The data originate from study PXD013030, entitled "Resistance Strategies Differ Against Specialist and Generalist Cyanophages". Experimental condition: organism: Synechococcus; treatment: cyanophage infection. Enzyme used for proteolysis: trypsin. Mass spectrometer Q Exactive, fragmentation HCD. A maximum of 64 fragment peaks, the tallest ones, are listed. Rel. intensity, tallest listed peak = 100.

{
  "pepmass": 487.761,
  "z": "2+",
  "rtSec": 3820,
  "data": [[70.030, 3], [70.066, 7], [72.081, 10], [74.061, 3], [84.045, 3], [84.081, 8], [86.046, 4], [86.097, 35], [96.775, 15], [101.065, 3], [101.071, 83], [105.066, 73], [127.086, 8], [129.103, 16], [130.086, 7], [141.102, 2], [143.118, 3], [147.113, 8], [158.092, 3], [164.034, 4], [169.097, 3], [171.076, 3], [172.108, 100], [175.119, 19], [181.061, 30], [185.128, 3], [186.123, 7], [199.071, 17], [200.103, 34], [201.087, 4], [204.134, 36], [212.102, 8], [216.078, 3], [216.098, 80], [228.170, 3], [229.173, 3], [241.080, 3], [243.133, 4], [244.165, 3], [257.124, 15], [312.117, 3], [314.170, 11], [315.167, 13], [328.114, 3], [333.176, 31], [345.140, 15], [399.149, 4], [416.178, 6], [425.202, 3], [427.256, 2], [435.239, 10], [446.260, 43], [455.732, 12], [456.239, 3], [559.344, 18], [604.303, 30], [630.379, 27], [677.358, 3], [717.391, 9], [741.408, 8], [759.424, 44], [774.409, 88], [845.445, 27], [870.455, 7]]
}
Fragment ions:
- 84.045: immonium E-H2O
- 84.081: immonium K-NH3
- 86.097: immonium L/I
- 101.071: immonium Q
- 129.103: y(1)-H2O
- 130.086: y(1)-NH3
- 147.113: y(1)
- 199.071: b(2)-NH3
- 216.098: b(2)
- 314.170: int(EAI)
- 315.167: y(2)-H2O
- 328.114: b(3)-NH3
- 333.176: y(2)
- 345.140: b(3)
- 399.149: b(4)-NH3
- 416.178: b(4)
- 427.256: int(EAIL)
- 435.239: y(7)-H2O++
- 446.260: y(3)
- 559.344: y(4)
- 630.379: y(5)
- 741.408: y(6)-H2O
- 759.424: y(6)
- 870.455: y(7)-NH3
Peptide: SQEAILE[+57.0215]K (confidence 0.75) or none of these (confidence 0.25)
Measured neutral mass: 973.507 Da